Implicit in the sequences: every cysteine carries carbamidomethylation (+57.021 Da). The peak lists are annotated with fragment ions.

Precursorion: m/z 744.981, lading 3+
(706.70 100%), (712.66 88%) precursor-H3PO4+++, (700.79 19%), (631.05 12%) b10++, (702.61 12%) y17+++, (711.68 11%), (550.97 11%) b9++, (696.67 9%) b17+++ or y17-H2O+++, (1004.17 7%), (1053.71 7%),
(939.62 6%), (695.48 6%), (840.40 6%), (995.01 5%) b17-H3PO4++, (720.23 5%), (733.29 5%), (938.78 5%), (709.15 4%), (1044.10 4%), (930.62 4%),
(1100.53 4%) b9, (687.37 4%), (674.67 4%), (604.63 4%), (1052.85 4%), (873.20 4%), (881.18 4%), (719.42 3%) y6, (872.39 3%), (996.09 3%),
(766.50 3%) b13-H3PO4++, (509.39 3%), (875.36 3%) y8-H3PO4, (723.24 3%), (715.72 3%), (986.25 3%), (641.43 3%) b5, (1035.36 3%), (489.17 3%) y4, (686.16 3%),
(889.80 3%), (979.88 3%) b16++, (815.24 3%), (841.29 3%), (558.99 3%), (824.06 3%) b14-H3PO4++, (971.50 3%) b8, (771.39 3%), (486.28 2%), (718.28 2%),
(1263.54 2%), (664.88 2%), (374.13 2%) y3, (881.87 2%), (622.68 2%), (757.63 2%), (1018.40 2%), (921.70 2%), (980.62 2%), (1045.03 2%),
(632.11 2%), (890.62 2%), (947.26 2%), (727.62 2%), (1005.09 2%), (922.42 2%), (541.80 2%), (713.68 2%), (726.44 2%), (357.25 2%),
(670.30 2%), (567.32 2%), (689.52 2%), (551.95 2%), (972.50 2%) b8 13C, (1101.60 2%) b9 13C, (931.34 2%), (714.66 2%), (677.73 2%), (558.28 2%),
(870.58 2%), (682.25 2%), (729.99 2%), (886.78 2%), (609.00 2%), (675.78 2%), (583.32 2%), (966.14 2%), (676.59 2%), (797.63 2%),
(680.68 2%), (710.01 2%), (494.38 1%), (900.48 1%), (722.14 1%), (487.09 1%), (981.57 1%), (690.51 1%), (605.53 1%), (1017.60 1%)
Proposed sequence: KLDHFVCAECSS[Phospho]DDDVKK, 0.70 or KLDHFVCAECS[Phospho]SDDDVKK, 0.30
Same sequence; the site is what is uncertain.
Neutral mass: 2231.921 Da

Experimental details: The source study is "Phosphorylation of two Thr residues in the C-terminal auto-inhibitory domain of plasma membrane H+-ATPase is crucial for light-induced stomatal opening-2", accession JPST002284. Sample organism: Arabidopsis thaliana. Recorded for this sample: material: guard cell protoplasts; extract: phosphopeptide enrichment (HAMMOC titania). The protease used was trypsin. Instrument for these spectra: LTQ Orbitrap. The fragment scans are low resolution (about ±0.5 m/z).